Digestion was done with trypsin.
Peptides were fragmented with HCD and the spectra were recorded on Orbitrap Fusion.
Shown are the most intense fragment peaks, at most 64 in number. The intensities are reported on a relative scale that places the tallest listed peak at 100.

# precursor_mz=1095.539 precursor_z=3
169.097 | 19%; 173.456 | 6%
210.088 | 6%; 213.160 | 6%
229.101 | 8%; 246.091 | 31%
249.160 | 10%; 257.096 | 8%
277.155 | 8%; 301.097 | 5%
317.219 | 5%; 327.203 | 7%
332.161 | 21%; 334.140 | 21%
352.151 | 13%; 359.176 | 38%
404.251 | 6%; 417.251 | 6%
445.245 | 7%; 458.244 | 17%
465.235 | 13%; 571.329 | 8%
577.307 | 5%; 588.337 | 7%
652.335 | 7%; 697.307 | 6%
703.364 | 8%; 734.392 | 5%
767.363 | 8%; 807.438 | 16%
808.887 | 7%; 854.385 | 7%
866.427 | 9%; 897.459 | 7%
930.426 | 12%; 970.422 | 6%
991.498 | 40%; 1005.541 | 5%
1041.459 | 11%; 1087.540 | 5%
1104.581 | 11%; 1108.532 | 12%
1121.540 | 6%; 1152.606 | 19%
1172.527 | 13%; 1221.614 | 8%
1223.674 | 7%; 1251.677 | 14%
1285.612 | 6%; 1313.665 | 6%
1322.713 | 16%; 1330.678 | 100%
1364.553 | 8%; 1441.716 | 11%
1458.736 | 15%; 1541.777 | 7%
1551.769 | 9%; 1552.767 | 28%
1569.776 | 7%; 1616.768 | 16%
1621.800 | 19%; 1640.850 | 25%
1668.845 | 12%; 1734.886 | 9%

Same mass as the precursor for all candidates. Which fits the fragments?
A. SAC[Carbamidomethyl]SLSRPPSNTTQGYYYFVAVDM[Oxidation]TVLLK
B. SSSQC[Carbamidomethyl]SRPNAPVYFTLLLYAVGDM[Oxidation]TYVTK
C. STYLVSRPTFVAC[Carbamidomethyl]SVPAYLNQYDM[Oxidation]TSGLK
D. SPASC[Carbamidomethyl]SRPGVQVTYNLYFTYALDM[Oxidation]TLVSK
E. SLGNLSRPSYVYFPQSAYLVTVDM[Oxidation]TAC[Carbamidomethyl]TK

Option C, STYLVSRPTFVAC[Carbamidomethyl]SVPAYLNQYDM[Oxidation]TSGLK. A count of matched b and y ions gives 4 for A, 3 for B, 18 for C, 2 for D and 1 for E.

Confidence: secure
What each peak is: y3 at 317.219; int. PAY at 332.161; b3-H2O at 334.140; b3 at 352.151; y4 at 404.251; int. PTFV at 445.245; b4 at 465.235; y6-CH4SO at 588.337; y6 at 652.335; y7-CH4SO at 703.364; y7 at 767.363; b7 at 807.438; y14 2+ at 808.887; y8-CH4SO at 866.427; y8 at 930.426; b18-H2O 2+ at 991.498; b9 at 1005.541; y9-NH3 at 1041.459; y10-CH4SO at 1108.532; b10 at 1152.606; y10 at 1172.527; y11-CH4SO at 1221.614; a11 at 1223.674; b11 at 1251.677; y11 at 1285.612; b12 at 1322.713; a14 at 1541.777; b14-H2O at 1551.769; y14-CH4SO at 1552.767; b14 at 1569.776; y14 at 1616.768; a15 at 1640.850; b15 at 1668.845